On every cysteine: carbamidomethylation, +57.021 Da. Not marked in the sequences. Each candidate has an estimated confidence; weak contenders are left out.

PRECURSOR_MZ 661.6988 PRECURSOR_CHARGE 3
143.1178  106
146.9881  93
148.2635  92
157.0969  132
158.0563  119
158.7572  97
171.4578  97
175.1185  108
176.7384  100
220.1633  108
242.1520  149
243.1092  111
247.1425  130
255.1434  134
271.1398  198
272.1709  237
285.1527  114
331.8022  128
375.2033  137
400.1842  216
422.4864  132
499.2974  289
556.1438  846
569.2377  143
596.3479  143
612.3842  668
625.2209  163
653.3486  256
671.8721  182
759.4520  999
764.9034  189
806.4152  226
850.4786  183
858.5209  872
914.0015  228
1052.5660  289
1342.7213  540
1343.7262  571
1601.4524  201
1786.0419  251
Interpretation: (carb)-IQDLKPQCVVFLNIPR
Match probability: 99%
Mods: carbamylation on the N-terminus
Elemental formula: C89H147N25O24S
Precursor error: -1.3 ppm
Intensity explained: 56%
Bonds covered: 10 of 15
Protein match: Diacylglycerol kinase zeta (DGKZ, Q13574)
Residues whose order the peaks leave open: L4-K5, P6-V9, N13-I14
Fragment ions:
759.4520: y6
858.5209: y7
612.3842: y5
1343.7262: y11 13C
1342.7213: y11
499.2974: y4
272.1709: y2
914.0015: y15^2
400.1842: b3
671.8721: y11^2
375.2033: internal FLN
255.1434: y2-NH3
157.0969: b1
247.1425: internal VF
285.1527: b2
175.1185: y1

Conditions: Sample from Homo sapiens. Conditions of this sample: strain: NB4; material: cells; medium: RPMI-1640; method: label-free nanoLC-MS/MS, Q Exactive, Top10 HCD. Proteolysis was carried out with trypsin. The spectra were recorded with HCD fragmentation.